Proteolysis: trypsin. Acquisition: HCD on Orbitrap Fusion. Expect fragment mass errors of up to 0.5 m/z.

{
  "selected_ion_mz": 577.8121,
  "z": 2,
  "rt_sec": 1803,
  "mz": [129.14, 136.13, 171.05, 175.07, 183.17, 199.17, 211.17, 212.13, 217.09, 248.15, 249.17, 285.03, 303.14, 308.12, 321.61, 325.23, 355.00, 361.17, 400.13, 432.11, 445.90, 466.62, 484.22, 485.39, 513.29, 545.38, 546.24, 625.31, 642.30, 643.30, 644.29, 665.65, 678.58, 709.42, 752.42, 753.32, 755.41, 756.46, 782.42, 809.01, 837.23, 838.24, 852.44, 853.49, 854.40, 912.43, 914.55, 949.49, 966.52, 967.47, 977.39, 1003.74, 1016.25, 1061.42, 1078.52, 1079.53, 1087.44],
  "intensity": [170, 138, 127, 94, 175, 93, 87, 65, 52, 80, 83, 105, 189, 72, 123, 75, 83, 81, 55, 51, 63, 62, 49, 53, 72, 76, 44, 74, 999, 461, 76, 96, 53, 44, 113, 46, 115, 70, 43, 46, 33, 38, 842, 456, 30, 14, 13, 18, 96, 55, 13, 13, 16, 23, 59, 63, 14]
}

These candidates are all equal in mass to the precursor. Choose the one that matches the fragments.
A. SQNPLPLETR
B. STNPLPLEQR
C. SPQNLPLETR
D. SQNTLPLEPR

Candidate B, STNPLPLEQR.

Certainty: confident
Peak labels: b2-H2O 171.05, y1 175.07, b3-H2O 285.03, b3 or y2 303.14, y5^2 321.61, b4 400.13, y3 432.11, b5 513.29, y4 545.38, y5-NH3 625.31, y5 642.30, y5 13C 643.30, y6 755.41, y6 13C 756.46, y7 852.44, y7 13C 853.49, y8-NH3 949.49, y8 966.52, y8 13C 967.47